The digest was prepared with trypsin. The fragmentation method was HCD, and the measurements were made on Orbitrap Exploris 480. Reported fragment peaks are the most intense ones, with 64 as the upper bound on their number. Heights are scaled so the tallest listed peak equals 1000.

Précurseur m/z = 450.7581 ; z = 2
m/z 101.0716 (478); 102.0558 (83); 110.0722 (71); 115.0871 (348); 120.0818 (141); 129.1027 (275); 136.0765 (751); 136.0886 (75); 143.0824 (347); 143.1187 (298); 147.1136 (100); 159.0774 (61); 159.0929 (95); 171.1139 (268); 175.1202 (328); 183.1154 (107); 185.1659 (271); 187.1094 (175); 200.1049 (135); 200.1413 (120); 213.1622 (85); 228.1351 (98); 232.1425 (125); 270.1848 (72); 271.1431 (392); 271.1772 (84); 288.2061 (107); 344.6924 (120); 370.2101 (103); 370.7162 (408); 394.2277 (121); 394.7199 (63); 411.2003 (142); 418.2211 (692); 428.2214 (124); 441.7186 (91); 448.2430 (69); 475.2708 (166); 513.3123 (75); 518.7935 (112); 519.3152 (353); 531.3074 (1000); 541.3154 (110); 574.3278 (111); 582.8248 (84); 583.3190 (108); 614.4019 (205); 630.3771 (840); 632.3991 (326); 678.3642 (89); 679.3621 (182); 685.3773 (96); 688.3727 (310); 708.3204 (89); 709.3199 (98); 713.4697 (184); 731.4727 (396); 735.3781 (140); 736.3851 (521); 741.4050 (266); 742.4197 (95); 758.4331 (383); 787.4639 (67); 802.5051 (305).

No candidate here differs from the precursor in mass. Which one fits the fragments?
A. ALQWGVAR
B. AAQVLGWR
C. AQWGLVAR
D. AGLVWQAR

Best fit: B
Matching b and y ions: 1 for A, 8 for B, 2 for C and 1 for D.

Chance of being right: 99%
Fragment ions: [(101.0716, "Q immonium"), (115.0871, "a2"), (143.0824, "b2"), (159.0929, "W immonium"), (175.1202, "y1"), (270.1848, "int(VLG)"), (271.1431, "b3"), (370.2101, "b4"), (418.2211, "y3"), (531.3074, "y4"), (630.3771, "y5"), (741.4050, "y6-NH3"), (758.4331, "y6")]